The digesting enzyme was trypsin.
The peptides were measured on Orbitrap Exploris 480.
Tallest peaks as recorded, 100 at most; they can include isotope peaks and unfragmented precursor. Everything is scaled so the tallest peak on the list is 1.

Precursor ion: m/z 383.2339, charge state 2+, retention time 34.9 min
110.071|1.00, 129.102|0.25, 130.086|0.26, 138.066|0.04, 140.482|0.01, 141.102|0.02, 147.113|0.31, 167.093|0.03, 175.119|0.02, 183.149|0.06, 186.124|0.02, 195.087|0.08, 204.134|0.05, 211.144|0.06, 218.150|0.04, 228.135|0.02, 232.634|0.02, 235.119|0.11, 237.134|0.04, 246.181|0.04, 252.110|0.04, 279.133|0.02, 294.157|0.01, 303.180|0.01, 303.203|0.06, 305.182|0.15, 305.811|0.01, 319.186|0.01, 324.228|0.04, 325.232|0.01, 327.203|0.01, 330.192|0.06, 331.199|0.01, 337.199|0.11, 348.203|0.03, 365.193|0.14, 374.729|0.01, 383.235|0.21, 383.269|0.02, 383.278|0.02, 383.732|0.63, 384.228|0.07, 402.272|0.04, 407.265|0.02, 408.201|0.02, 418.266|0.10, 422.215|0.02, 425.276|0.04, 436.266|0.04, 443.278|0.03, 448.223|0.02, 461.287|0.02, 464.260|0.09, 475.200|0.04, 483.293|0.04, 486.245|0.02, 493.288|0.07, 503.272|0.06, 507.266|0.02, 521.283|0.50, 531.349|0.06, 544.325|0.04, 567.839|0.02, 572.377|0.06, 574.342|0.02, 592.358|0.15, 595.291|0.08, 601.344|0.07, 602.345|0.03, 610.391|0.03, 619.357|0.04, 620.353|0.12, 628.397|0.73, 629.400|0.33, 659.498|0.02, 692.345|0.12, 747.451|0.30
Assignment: HPLLTGK 0.99
Modified residues: none | Error: -1.6 ppm | Cleavages seen: 6 of 6 | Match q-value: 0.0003 | Measured neutral mass: 764.453 Da | Stretches of unproven order: none
Peak labels:
147.113 → y(1)
204.134 → y(2)
305.182 → y(3)
418.266 → y(4)
531.349 → y(5)
628.397 → y(6)
235.119 → b(2)
348.203 → b(3)
461.287 → b(4)
619.357 → b(6)
129.102 → y(1)-H2O
130.086 → y(1)-NH3
186.124 → y(2)-H2O
610.391 → y(6)-H2O
330.192 → b(3)-H2O
443.278 → b(4)-H2O
544.325 → b(5)-H2O
601.344 → b(6)-H2O
383.235 → parent++
183.149 → PL-CO internal
211.144 → PL internal
324.228 → PLL internal
425.276 → PLLT internal
110.071 → imm(H)
325.232 → PLL internal 13C
331.199 → b(3)-H2O 13C
602.345 → b(6)-H2O 13C
Probable second peptide in the scan: HGGIVGVK, 2+, precursor 383.73. Ions: b(2) 195.087, y(2) 246.181, b(3) 252.110, y(3) 303.203, b(4) 365.193, y(4) 402.272, b(5) 464.260, b(6) 521.283, y(6) 572.377, b(7) 620.353, y(7) 629.400